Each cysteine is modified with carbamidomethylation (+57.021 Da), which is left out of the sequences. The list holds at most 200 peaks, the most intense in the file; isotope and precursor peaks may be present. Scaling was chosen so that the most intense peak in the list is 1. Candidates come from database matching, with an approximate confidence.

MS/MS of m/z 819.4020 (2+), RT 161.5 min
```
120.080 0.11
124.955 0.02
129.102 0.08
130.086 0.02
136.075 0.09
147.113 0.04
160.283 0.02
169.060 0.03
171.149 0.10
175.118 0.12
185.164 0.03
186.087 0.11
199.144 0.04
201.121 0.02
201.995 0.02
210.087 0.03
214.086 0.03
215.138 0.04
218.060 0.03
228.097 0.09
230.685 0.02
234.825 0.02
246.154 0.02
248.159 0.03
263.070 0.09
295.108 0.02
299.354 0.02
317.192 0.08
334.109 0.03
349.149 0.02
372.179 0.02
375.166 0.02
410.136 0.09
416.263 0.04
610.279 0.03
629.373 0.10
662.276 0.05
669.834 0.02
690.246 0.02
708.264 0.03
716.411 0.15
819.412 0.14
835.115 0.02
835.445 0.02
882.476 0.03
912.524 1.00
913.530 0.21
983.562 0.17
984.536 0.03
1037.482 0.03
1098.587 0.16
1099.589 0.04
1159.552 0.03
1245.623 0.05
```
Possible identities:
* GSTFM[+15.9949]DAPVSGGVVAAR, secure
Share of listed intensity explained: 67% | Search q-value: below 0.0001 | Measured neutral mass: 1636.789 Da | Residues the ladder does not order: G1-F4, P8-S10, G11-V13
Peaks accounted for: 175.12 is y1 | 246.15 is y2 | 317.19 is y3 | 416.26 is y4 | 629.37 is y7 | 912.52 is y10 | 983.56 is y11 | 1098.59 is y12 | 1245.62 is y13 | 228.10 is b3-H2O | 375.17 is b4-H2O | 662.28 is b7-CH4SO | 708.26 is b7-H2O | 171.15 is VV-CO internal | 199.14 is VV internal | 263.07 is M[+15.9949]D internal | 295.11 is FM[+15.9949] internal | 410.14 is FM[+15.9949]D internal | 120.08 is imm(F) | 913.53 is y10 13C | 1099.59 is y12 13C

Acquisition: The sample was obtained from Trichoplax sp. H2. Recorded for this sample: material: whole animals. Protease for the digest: trypsin. MS instrument: Q Exactive | fragmentation: HCD.